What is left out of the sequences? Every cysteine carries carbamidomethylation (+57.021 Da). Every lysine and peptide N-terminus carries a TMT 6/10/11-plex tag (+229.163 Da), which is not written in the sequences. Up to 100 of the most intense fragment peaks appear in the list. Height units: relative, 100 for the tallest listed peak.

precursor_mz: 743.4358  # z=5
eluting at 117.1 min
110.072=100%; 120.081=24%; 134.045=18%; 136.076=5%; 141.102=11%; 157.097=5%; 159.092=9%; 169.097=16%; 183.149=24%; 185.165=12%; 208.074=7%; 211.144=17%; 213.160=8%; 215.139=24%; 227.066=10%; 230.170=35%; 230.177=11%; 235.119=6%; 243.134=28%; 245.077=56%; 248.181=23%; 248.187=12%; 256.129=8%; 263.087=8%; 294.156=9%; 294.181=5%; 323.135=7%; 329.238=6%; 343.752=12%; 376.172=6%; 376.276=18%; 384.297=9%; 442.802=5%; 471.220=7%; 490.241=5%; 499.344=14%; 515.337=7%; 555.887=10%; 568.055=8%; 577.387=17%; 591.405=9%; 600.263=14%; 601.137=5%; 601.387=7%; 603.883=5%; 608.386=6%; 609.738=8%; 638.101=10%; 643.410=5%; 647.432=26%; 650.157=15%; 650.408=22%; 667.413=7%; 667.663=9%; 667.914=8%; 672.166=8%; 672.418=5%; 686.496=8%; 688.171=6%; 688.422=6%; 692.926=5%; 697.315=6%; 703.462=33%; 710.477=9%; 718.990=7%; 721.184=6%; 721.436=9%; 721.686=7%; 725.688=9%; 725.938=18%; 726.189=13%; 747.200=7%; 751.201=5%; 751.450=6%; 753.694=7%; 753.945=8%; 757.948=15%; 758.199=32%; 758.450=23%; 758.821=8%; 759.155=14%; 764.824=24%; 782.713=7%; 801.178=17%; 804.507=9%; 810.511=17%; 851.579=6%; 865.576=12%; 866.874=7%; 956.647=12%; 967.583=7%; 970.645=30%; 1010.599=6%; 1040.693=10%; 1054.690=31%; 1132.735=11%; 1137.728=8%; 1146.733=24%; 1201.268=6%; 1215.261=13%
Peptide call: VKPTLIAVRPPVPLPAPSHPASTNEPIVLED
Confidence: almost certain, 99%
Not ruled out: none
Modified residues: only the fixed ones; Formula: C165[13C]8H284N40[15N]2O47; Explained intensity: 44%; Cleavages seen: 16 of 30; Protein: Metastasis-associated protein MTA2 (MTA2, O94776); Residues whose order the peaks leave open: P3-T4, V8-R9, P10-V12, P15-A16, P17-S18, P20-V28
Fragment matches: 110.072 (imm H); 134.045 (y1+); 230.170 (cleaved tag); 245.077 (y2-H2O+); 256.129 (APS internal); 263.087 (y2+); 294.181 (PPV internal); 329.238 (b1+); 343.752 (b2++); 376.172 (y3+); 442.802 (b4++); 471.220 (PASTN internal); 490.241 (PAPSH internal); 499.344 (b5++); 555.887 (b6++); 577.387 (b12+++); 591.405 (b7++); 600.263 (PASTNE internal); 609.738 (b13+++); 647.432 (b14+++); 686.496 (b2+); 703.462 (b16+++); 710.477 (b9-NH3++); 718.990 (b9++); 764.824 (b18+++); 810.511 (b19+++); 865.576 (b12++); 970.645 (b14++); 1054.690 (b16++); 1137.728 (b18-H2O++); 1146.733 (b18++); 1215.261 (b19++)

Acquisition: Sample origin: Homo sapiens. Sample conditions: run type: fraction series; material: cells; fraction: 8. The protein sample was treated with trypsin for digestion. MS2 spectra: HCD, acquired on Q Exactive HF.